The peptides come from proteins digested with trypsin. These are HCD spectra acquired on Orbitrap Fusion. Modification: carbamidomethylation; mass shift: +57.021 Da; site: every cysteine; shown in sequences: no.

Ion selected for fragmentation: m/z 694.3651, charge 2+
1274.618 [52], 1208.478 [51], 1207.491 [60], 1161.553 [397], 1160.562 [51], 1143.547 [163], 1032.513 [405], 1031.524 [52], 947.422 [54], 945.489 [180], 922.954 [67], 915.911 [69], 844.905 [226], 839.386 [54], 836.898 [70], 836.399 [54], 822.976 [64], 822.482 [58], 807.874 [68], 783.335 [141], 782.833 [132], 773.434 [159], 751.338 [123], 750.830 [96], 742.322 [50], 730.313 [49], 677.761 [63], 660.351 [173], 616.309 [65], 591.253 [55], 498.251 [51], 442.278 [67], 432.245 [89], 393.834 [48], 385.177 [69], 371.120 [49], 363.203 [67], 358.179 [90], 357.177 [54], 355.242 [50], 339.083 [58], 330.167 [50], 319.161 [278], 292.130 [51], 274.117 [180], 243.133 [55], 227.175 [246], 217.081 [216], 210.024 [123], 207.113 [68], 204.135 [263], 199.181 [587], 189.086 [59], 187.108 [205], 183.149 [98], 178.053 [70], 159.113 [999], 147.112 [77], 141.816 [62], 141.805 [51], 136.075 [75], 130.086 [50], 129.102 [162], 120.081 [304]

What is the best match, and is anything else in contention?
LLESGDLSMSSIK[Label:13C(6)15N(2)] [99%]

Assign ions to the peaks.
ion	m/z
a2+	199.181
b2+	227.175
internal LES	330.167
y3+	355.242
y4+	442.278
y6+	660.351
y7+	773.434
y9+	945.489
y10+	1032.513
y11-H2O+	1143.547
y11+	1161.553
y12+	1274.618

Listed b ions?
b2.

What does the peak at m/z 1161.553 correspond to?
The peak at m/z 1161.553 comes from y11+, that is, the last 11 residues (ESGDLSMSSIK), charge 1+.